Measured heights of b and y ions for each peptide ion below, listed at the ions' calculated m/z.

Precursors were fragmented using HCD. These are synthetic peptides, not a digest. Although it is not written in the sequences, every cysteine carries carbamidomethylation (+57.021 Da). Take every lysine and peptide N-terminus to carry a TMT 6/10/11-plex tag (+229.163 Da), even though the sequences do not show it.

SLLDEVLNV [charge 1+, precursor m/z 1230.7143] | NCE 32
(232.129,0.01) [y2] (317.202,0.16) [b1] (430.286,0.28) [b2] (543.370,0.26) [b3]
(658.397,0.81) [b4] (787.440,1.00) [b5] (886.508,0.73) [b6] (999.592,0.37) [b7]
(1113.635,0.16) [b8]

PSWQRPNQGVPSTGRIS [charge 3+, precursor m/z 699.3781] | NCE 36
(106.050,0.07) [y1] (219.134,0.09) [y2] (359.198,0.17) [y7++] (414.255,0.12) [b2]
(442.751,0.34) [b5++] (548.298,0.05) [b7++] (600.334,0.20) [b3] (612.328,0.08) [b8++]
(620.336,0.09) [y6] (640.839,0.32) [b9++] (690.373,0.96) [b10++] (717.389,1.00) [y7]
(728.393,0.11) [b4] (782.415,0.29) [b12++] (816.457,0.08) [y8] (832.939,0.11) [b13++]
(841.940,0.08) [y15++] (861.450,0.24) [b14++] (873.479,0.22) [y9] (885.456,0.16) [y16++]
(1212.633,0.26) [y12]

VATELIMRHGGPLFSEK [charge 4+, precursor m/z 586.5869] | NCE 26
(296.679,0.11) [y3++] (370.213,0.17) [y4++] (376.276,0.43) [y1] (465.597,0.20) [b11+++]
(475.281,0.06) [y6++] (497.948,0.14) [b12+++] (505.318,0.37) [y2] (535.643,1.00) [b13+++]
(571.994,0.03) [y13+++] (572.341,0.17) [b8++] (584.666,0.71) [b14+++] (592.350,0.97) [y3]
(613.676,0.26) [b15+++] (630.366,0.09) [b4] (640.871,0.09) [b9++] (656.691,0.17) [b16+++]
(669.382,0.06) [b10++] (697.892,0.37) [b11++] (739.419,0.34) [y4] (743.450,0.09) [b5]
(744.403,0.11) [y11++] (800.945,0.09) [y12++] (802.961,0.49) [b13++] (852.503,0.06) [y5]
(876.495,0.20) [b14++]

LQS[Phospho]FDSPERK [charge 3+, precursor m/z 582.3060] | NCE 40
(266.692,0.11) [y2++] (331.213,0.01) [y3++] (343.254,0.18) [b1] (376.276,0.18) [y1]
(379.740,0.07) [y4++] (423.256,1.00) [y5++] (471.313,0.09) [b2] (480.769,0.02) [y6++]
(532.377,0.01) [y2] (554.303,0.04) [y7++] (758.472,0.01) [y4] (845.504,0.02) [y5]

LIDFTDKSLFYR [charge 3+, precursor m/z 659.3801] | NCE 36
(175.119,0.55) [y1] (338.182,0.08) [y2] (343.254,0.42) [b1] (456.338,0.20) [b2]
(485.251,0.06) [y3] (521.816,1.00) [y6++] (571.365,0.76) [b3] (579.329,0.06) [y7++]
(598.335,0.05) [y4] (629.853,0.06) [y8++] (646.387,0.15) [b7++] (685.367,0.10) [y5]
(689.903,0.36) [b8++] (703.388,0.91) [y9++] (718.434,0.13) [b4] (746.445,0.40) [b9++]
(760.901,0.21) [y10++] (817.443,0.40) [y11++] (819.481,0.07) [b5] (819.979,0.35) [b10++]
(901.511,0.30) [b11++] (934.508,0.41) [b6] (1042.625,0.06) [y6] (1157.652,0.03) [y7]
(1258.699,0.03) [y8] (1405.768,0.03) [y9] (1520.795,0.04) [y10] (1633.879,0.02) [y11]

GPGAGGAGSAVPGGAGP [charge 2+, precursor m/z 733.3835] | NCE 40
(116.071,0.32) [y1] (173.092,0.51) [y2] (244.129,0.06) [y3] (287.192,0.13) [b1]
(301.151,0.04) [y4] (358.172,0.10) [y5] (441.266,0.10) [b3] (455.225,0.63) [y6]
(512.303,0.20) [b4] (554.293,0.03) [y7] (569.324,0.14) [b5] (626.346,0.29) [b6]
(697.383,0.18) [b7] (754.405,0.15) [b8] (841.437,0.68) [b9] (912.474,1.00) [b10]
(1011.542,0.31) [b11]

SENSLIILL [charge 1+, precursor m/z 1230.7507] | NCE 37
(317.202,0.10) [b1] (446.245,0.20) [b2] (560.288,0.29) [b3] (647.320,0.91) [b4]
(760.404,1.00) [b5] (873.488,0.58) [b6] (986.572,0.15) [b7] (1099.656,0.03) [b8]

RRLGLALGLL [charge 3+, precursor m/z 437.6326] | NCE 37
(132.102,0.30) [y1] (245.186,0.03) [y2] (356.743,0.02) [b4++] (386.271,0.01) [b1]
(413.285,0.06) [b5++] (448.803,0.24) [b6++] (505.345,0.18) [b7++] (533.856,1.00) [b8++]
(590.398,0.05) [b9++] (896.599,0.01) [b6] (1066.705,0.03) [b8]

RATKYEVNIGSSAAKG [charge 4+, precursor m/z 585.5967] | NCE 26
(288.189,0.06) [y4++] (331.705,0.07) [y5++] (375.221,0.03) [y6++] (403.245,0.06) [b6+++]
(403.732,0.02) [y7++] (433.297,0.56) [y2] (460.274,0.02) [y8++] (474.282,0.18) [b8+++]
(504.334,0.88) [y3] (511.977,0.46) [b9+++] (530.984,0.55) [b10+++] (559.994,0.57) [b11+++]
(566.830,0.94) [y10++] (575.371,0.38) [y4] (589.005,0.78) [b12+++] (612.684,1.00) [b13+++]
(636.363,0.54) [b14+++] (653.898,0.03) [b7++] (662.403,0.18) [y5] (710.919,0.20) [b8++]
(749.435,0.16) [y6] (767.461,0.15) [b9++] (795.972,0.11) [b10++] (806.457,0.19) [y7]
(839.488,0.13) [b11++] (883.004,0.09) [b12++] (918.523,0.03) [b13++] (919.541,0.04) [y8]

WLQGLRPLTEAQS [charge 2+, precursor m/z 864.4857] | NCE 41
(106.050,0.03) [y1] (234.108,0.09) [y2] (305.146,0.03) [y3] (416.250,1.00) [b1]
(492.303,0.17) [b6++] (529.334,0.61) [b2] (647.895,0.04) [b9++] (657.392,0.40) [b3]
(712.417,0.29) [b10++] (714.414,0.42) [b4] (745.373,0.13) [y7] (747.935,0.09) [b11++]
(811.964,0.09) [b12++] (827.498,0.31) [b5] (901.474,0.05) [y8] (983.599,0.04) [b6]
(1014.558,0.04) [y9] (1071.579,0.16) [y10] (1199.638,0.11) [y11] (1312.722,0.24) [y12]
(1423.826,0.05) [b10]

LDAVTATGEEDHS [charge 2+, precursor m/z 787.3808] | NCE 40
(243.109,0.52) [y2] (343.254,0.24) [b1] (358.136,0.15) [y3] (458.281,1.00) [b2]
(487.178,0.06) [y4] (529.318,0.83) [b3] (628.387,0.76) [b4] (673.242,0.07) [y6]
(729.434,0.47) [b5] (774.290,0.05) [y7] (800.472,0.27) [b6] (845.327,0.02) [y8]
(901.519,0.12) [b7] (946.375,0.03) [y9] (958.541,0.09) [b8] (1087.583,0.10) [b9]
(1216.626,0.04) [b10] (1331.653,0.08) [b11]